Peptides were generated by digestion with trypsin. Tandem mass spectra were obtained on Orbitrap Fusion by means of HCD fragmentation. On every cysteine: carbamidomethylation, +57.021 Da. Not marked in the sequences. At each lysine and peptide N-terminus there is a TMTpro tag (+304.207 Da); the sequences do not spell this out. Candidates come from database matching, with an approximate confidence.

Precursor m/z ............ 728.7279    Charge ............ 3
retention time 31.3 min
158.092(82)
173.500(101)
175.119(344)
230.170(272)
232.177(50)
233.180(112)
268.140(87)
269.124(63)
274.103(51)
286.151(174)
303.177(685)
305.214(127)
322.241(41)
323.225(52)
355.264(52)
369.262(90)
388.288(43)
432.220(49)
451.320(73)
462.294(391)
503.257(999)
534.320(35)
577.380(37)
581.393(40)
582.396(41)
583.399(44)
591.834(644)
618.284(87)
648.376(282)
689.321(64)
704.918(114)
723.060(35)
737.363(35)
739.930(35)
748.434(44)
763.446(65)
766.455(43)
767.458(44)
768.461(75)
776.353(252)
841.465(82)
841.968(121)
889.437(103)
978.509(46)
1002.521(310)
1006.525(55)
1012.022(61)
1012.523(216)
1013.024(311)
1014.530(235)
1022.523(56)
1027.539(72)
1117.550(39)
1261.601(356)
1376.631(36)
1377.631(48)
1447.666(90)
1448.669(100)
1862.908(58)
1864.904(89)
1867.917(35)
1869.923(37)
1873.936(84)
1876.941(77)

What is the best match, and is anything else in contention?
KADGSDLISADAEQR [0.99]

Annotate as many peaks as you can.
  503.257 y4
  303.177 y2
  591.834 b6++
  462.294 b3++
  1261.601 y12
  175.119 y1
  1002.521 y9
  648.376 b7++
  776.353 y7
  286.151 y2-NH3
  305.214 cleaved tag
  841.968 b11++ iso1
  704.918 b8++
  889.437 y8
  1448.669 y14 iso1
  369.262 b1++
  1447.666 y14
  618.284 y5
  158.092 y1-NH3
  841.465 b11++
  689.321 y6
  274.103 int(SAD)
  432.220 y3
  1377.631 y13 iso1
  748.434 b9++
  1117.550 y10
  1376.631 y13
  534.320 b5++
  723.060 precursor-NH3+++